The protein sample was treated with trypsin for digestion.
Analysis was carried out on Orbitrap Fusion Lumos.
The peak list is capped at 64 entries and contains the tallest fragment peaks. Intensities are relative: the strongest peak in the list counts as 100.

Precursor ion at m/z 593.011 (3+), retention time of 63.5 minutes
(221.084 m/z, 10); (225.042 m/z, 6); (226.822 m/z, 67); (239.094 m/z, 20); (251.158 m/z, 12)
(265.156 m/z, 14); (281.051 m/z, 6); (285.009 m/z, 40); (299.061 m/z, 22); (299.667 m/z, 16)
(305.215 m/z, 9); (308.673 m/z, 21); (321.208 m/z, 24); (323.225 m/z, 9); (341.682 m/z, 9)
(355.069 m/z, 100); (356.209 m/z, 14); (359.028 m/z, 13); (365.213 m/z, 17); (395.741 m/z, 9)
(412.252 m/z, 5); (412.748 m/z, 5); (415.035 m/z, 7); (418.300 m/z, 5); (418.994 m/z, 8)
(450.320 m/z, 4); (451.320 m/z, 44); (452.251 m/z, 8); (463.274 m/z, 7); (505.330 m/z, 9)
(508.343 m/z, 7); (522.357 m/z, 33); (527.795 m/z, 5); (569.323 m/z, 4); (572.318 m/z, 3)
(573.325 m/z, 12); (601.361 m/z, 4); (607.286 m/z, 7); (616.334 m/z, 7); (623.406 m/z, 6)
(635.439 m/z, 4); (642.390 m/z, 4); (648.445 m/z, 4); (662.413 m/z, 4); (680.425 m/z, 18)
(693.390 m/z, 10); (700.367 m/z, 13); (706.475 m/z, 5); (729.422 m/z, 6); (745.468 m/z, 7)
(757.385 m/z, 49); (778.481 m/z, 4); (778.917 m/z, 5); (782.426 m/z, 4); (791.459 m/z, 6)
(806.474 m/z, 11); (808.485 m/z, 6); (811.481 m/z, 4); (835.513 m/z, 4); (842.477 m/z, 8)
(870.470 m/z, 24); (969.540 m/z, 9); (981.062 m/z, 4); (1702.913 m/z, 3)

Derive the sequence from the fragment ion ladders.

The precursor ion at m/z 593.011 carries charge 3+, so its neutral mass is 1776.011 Da.

y ladder as read from the C-terminus, with water plus a proton (19.018) as the base:
y1 451.320: +432.302 = K(+304.21)
y2 522.357: +71.037 = A
y3 623.406: +101.049 = T
y4 680.425: +57.019 = G
y5 808.485: +128.060 = Q
Gap between the last y ion and the whole peptide (MH+): 968.53 = residues left unassigned

b series from the N-terminal end, starting value H+ (1.007):
b1 452.251: +451.244 = M(+15.99) with the terminal +304.21
b3 700.367: +248.116 = possibly F + T
b4 757.385: +57.018 = G
b5 870.470: +113.085 = L/I
b6 969.540: +99.070 = V

Together the steps give [TMTpro]-M[Oxidation]{248.116}GLVQGTAK[TMTpro], with each open stretch written as its mass. L stands for leucine or isoleucine, which have the same mass.

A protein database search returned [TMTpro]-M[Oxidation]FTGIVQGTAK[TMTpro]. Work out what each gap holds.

FT accounts for the 248.116 gap (calc. 248.116).
The whole peptide comes to 1776.010 Da, against 1776.011 measured.

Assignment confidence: almost certain
Fragment annotation: tag ion = 305.22; y5-H2O²⁺ = 395.74; y1 = 451.32; b1 = 452.25; y2-NH3 = 505.33; y2 = 522.36; y3 = 623.41; y4-H2O = 662.41; y4 = 680.43; b4-CH4SO = 693.39; b3 = 700.37; b4 = 757.39; y5-NH3 = 791.46; b5-CH4SO = 806.47; y5 = 808.49; a5 = 842.48; b5 = 870.47; b6 = 969.54